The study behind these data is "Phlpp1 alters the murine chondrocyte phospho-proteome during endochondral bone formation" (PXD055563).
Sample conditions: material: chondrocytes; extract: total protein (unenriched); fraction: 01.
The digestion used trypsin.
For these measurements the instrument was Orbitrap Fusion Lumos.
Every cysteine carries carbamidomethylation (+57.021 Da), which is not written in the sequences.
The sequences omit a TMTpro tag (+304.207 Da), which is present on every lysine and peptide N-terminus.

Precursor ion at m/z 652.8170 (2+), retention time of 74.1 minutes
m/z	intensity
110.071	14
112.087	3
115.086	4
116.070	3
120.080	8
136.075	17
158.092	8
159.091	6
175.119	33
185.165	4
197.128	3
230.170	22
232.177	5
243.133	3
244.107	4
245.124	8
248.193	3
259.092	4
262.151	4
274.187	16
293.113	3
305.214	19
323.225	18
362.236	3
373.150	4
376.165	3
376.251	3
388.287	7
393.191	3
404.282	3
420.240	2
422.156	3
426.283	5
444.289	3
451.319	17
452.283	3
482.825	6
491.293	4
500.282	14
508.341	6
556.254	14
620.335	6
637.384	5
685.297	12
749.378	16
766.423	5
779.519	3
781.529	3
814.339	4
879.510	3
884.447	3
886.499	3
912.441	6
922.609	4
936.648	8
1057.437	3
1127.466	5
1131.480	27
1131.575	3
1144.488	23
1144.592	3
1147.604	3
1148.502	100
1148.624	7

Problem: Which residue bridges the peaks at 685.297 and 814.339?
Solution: Spacing 129.042 -> glutamate (E), residue mass 129.043.

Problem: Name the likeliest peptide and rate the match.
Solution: WEEYMSR
Confidence in the match: 0.99
Alternative assignments: -

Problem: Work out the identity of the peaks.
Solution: y1 at 175.119 | y2 at 262.151 | y3 at 393.191 | y4 at 556.254 | y5 at 685.297 | y6 at 814.339 | b1 at 491.293 | b2 at 620.335 | b3 at 749.378 | b4 at 912.441 | y1-NH3 at 158.092 | y2-NH3 at 245.124 | y3-NH3 at 376.165 | a4 at 884.447 | int. EEY at 422.156 | immonium R-NH3 at 112.087 | immonium Y at 136.075 | immonium W at 159.091 | whole tag at 305.214

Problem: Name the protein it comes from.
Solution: RNA helicase aquarius (Aqr, Q8CFQ3), residues 944 to 950.

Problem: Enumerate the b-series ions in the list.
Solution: b1, b2, b3 and b4.